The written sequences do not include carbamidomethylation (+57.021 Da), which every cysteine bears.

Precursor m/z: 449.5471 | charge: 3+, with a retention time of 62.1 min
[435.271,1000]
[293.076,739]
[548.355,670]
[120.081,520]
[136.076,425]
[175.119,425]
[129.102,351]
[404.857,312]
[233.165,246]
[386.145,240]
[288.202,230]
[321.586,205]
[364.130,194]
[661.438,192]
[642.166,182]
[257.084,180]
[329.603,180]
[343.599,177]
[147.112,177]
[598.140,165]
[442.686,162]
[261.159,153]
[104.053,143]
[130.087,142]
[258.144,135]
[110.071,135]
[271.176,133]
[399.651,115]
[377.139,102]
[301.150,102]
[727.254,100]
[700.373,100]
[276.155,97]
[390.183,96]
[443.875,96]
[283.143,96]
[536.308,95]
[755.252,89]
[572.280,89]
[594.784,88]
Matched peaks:
175.119 y1 +R
288.202 y2 +I
435.271 y3 +F
548.355 y4 +I
661.438 y5 +I
271.176 y2-NH3
443.875 precursor-NH3+++
120.081 imm. F
Sequence: NSETDTIIFIR plus a calcium ion in place of two protons (+37.947 Da), site not determined
Match confidence: probable, 90%
Protein: Myosin-binding protein C, slow-type (Mybpc1, A0A571BEN1)
Taxon: Mus musculus
Neutral mass: 1345.619 Da

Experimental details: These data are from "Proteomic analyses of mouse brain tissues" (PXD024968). The sample was obtained from Mus musculus. Digestion enzyme: trypsin. Instrument: Q Exactive HF; fragmentation: HCD.